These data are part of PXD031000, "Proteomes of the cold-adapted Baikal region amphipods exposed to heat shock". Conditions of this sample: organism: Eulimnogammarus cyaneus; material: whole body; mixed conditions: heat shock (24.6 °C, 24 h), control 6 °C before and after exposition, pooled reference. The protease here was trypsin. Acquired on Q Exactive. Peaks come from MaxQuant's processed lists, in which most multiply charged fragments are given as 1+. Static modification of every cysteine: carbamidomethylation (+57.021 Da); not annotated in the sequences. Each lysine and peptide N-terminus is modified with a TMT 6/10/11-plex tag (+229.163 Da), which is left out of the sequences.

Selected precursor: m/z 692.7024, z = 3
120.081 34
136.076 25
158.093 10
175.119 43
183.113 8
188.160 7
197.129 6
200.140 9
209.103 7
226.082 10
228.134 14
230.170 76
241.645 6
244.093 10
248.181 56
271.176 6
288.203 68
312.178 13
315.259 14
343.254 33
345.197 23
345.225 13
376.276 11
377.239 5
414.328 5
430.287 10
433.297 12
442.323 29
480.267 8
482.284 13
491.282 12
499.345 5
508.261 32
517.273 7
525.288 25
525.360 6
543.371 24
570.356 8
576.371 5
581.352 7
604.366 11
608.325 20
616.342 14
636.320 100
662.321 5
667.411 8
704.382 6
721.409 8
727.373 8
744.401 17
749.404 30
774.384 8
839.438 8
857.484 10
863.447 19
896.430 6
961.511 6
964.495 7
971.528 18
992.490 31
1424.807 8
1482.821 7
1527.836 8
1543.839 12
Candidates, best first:
- DYQINELNIQVNDLR, probability 99%
Mods: only the fixed ones; Molecular formula: C87[13C]4H147N24[15N]O30; Calculated mass: 2075.0850 Da; Bonds covered: 13 of 14; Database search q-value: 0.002; Residues whose order the peaks leave open: N12-D13
What each peak is:
| m/z | ion |
|---|---|
| 136.076 | Y immonium |
| 158.093 | y1-NH3 |
| 175.119 | y1 |
| 200.140 | internal-IN-CO |
| 226.082 | internal-NE-H2O |
| 228.134 | internal-IN |
| 230.170 | intact tag |
| 244.093 | internal-NE |
| 271.176 | y2-NH3 |
| 288.203 | y2 |
| 345.197 | b1 |
| 480.267 | a2 |
| 508.261 | b2 |
| 517.273 | y4 |
| 608.325 | a3 |
| 616.342 | y5 |
| 636.320 | b3 |
| 721.409 | a4 |
| 727.373 | y6-NH3 |
| 744.401 | y6 |
| 749.404 | b4 |
| 857.484 | y7 |
| 863.447 | b5 |
| 964.495 | a6 |
| 971.528 | y8 |
| 992.490 | b6 |